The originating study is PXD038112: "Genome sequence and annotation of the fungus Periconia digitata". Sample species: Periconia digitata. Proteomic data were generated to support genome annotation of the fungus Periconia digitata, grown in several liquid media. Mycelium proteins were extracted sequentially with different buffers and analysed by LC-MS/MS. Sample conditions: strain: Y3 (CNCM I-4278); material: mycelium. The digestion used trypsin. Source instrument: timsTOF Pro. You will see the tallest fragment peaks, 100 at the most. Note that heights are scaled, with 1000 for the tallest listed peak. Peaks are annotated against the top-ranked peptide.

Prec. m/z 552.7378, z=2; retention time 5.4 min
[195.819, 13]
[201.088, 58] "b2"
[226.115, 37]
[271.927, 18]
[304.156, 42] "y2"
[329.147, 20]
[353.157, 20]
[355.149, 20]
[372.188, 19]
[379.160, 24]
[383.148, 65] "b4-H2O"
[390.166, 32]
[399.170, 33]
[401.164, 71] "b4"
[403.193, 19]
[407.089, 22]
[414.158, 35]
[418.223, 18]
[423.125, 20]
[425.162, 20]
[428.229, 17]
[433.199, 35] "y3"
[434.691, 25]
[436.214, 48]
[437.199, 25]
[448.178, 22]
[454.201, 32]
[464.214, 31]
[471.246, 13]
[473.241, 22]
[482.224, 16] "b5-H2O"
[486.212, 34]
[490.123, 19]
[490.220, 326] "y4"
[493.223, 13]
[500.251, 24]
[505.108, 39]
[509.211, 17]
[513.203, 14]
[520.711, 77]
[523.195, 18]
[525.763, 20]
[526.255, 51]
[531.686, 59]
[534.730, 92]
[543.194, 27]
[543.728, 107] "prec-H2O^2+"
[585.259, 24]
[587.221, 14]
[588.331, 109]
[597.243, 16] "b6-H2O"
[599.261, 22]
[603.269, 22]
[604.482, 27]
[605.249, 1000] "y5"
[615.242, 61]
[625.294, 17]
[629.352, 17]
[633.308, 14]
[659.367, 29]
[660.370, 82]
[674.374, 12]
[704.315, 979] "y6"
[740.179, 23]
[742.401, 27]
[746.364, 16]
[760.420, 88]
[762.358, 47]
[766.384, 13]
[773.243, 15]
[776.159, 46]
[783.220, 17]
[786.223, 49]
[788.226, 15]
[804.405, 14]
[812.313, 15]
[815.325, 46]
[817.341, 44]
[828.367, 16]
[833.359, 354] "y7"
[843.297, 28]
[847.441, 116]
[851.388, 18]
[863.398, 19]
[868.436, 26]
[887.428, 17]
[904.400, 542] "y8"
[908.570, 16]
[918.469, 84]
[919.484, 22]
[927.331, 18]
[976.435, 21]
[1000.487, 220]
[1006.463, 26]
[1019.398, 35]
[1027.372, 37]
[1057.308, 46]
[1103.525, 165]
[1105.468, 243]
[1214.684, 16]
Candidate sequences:
1) EAAEVDGEER | secure
Mods: none | Chemical formula: C43H69N13O21 | Theoretical neutral mass: 1103.4731 Da | Matched intensity: 53% | Backbone bonds with an ion: 7 of 9 | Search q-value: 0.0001 | Species: Periconia digitata | Precursor neutral mass: 1103.461 Da | Peptide ends: one end was not made by the enzyme